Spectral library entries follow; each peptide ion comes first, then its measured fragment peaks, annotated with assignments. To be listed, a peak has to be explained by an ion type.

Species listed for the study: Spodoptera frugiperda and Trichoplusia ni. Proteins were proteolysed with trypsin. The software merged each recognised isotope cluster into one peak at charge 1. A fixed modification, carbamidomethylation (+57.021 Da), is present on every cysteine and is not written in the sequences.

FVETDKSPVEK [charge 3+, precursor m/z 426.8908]
m/z: 120.08 Int.: 100 [immonium F]; m/z: 219.15 Int.: 54 [a2]; m/z: 903.48 Int.: 44 [y8]; m/z: 1014.51 Int.: 39 [y9-H2O]; m/z: 129.10 Int.: 37 [y1-H2O]
m/z: 472.28 Int.: 29 [y4]; m/z: 147.11 Int.: 27 [y1]; m/z: 1032.52 Int.: 27 [y9]; m/z: 559.31 Int.: 25 [y5]; m/z: 258.15 Int.: 21 [y2-H2O]
m/z: 130.09 Int.: 18 [y1-NH3]; m/z: 276.16 Int.: 16 [y2]; m/z: 1131.59 Int.: 16 [y10]; m/z: 802.43 Int.: 15 [y7]; m/z: 201.12 Int.: 12 [internal-VE-CO]
m/z: 687.41 Int.: 11 [y6]; m/z: 229.12 Int.: 10 [internal-VE]; m/z: 247.14 Int.: 9 [b2]; m/z: 326.17 Int.: 6 [internal-PVE]; m/z: 541.30 Int.: 6 [y5-H2O]
m/z: 185.09 Int.: 5 [internal-SP]; m/z: 244.13 Int.: 5 [internal-DK]; m/z: 1113.58 Int.: 5 [y10-H2O]; m/z: 216.13 Int.: 4 [internal-KS]; m/z: 236.64 Int.: 4 [y4 2+]
m/z: 375.23 Int.: 4 [y3]
Confidence: 99%

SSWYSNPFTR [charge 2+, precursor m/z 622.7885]
m/z: 884.43 Int.: 100 [y7]; m/z: 721.36 Int.: 83 [y6]; m/z: 159.09 Int.: 56 [immonium W]; m/z: 520.29 Int.: 30 [y4]; m/z: 1070.51 Int.: 20 [y8]
m/z: 343.14 Int.: 19 [b3-H2O]; m/z: 634.33 Int.: 19 [y5]; m/z: 322.16 Int.: 10 [internal-WY-CO]; m/z: 1053.48 Int.: 8 [y8-NH3]; m/z: 866.41 Int.: 6 [y7-H2O]
m/z: 361.15 Int.: 6 [b3]; m/z: 175.12 Int.: 5 [y1]; m/z: 147.08 Int.: 5 [a2]; m/z: 503.26 Int.: 5 [y4-NH3]; m/z: 274.12 Int.: 4 [internal-SW]
m/z: 175.07 Int.: 4 [b2]; m/z: 136.08 Int.: 3 [immonium Y]; m/z: 246.12 Int.: 3 [internal-SW-CO]; m/z: 350.15 Int.: 3 [internal-WY]; m/z: 276.17 Int.: 3 [y2]
m/z: 617.30 Int.: 2 [y5-NH3]; m/z: 423.24 Int.: 2 [y3]; m/z: 256.11 Int.: 2 [internal-SW-H2O]; m/z: 703.36 Int.: 2 [y6-H2O]; m/z: 506.21 Int.: 1 [b4-H2O]
m/z: 704.34 Int.: 1 [y6-NH3]; m/z: 437.18 Int.: 1 [internal-SWY]
Confidence: 99%